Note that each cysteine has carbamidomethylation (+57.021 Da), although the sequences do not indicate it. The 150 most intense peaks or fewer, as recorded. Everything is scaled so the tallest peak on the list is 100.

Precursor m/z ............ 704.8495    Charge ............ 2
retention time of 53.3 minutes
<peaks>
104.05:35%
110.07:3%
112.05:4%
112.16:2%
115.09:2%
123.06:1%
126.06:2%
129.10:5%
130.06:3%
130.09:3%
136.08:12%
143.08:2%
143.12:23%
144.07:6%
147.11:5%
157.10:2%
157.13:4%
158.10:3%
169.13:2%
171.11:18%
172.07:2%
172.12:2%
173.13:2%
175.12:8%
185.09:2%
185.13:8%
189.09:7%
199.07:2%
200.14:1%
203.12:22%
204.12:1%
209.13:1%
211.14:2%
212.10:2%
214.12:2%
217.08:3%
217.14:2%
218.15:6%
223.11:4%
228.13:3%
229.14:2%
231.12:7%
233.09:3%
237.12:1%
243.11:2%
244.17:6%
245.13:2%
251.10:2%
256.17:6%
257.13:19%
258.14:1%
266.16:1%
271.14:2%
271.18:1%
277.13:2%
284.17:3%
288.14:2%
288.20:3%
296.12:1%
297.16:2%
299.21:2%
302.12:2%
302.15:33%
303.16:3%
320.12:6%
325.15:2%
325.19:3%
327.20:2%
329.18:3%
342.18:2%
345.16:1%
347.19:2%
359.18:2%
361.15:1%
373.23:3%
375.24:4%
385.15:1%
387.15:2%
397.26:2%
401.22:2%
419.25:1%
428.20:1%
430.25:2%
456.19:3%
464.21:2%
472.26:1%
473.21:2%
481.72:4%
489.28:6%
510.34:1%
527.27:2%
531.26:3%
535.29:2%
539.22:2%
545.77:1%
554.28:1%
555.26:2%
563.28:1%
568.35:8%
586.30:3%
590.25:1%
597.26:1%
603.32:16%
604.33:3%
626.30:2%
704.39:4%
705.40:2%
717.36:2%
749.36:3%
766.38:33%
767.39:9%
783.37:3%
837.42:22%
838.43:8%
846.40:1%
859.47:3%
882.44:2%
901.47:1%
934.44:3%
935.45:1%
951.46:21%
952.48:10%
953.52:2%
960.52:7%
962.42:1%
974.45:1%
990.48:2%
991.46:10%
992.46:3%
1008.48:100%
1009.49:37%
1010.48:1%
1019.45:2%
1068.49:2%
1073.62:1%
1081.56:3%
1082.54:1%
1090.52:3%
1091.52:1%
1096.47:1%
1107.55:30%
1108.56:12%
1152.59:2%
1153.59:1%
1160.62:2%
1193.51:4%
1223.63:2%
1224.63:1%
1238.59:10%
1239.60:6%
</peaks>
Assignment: GIMVGNAYNNSLR, probability 0.90
Modified residues: none
Molecular formula: C59H97N19O19S
Error: -6.0 ppm
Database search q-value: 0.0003
Organism: Segatella baroniae
Neutral mass: 1407.684 Da
Peak labels: 175.12 [y1], 288.20 [y2], 375.24 [y3], 489.28 [y4], 603.32 [y5], 766.38 [y6], 837.42 [y7], 951.46 [y8], 1008.48 [y9], 1107.55 [y10], 554.28 [y10(2+)], 1238.59 [y11], 171.11 [b2], 302.15 [b3], 401.22 [b4], 472.26 [y4-17], 586.30 [y5-17], 749.36 [y6-17], 934.44 [y8-17], 990.48 [y9-18], 991.46 [y9-17], 1090.52 [y10-17], 545.77 [y10-17(2+)], 555.26 [b6-17], 626.30 [b7-17], 143.12 [a2], 373.23 [a4], 129.10 [int VG-28], 157.10 [int VG], 172.07 [int GN], 203.12 [int MV-28], 217.14 [int IM-28], 231.12 [int MV], 243.11 [int GNA], 245.13 [int IM], 271.14 [int VGN], 288.14 [int MVG], 342.18 [int VGNA], 104.05 [imm. M], 136.08 [imm. Y], 172.12 [b2 isotope], 204.12 [int MV-28 isotope], 303.16 [b3 isotope], 604.33 [y5 isotope], 767.39 [y6 isotope], 838.43 [y7 isotope], 992.46 [y9-17 isotope], 1009.49 [y9 isotope], 1010.48 [y9 2nd isotope], 1091.52 [y10-17 isotope], 1108.56 [y10 isotope], 1239.60 [y11 isotope]

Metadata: Material from Segatella baroniae B14 was analysed. The sample: strain: B14; material: cells; medium: M2-B. Protein cleavage by trypsin. Instrument: Q Exactive HF (fragmentation by HCD).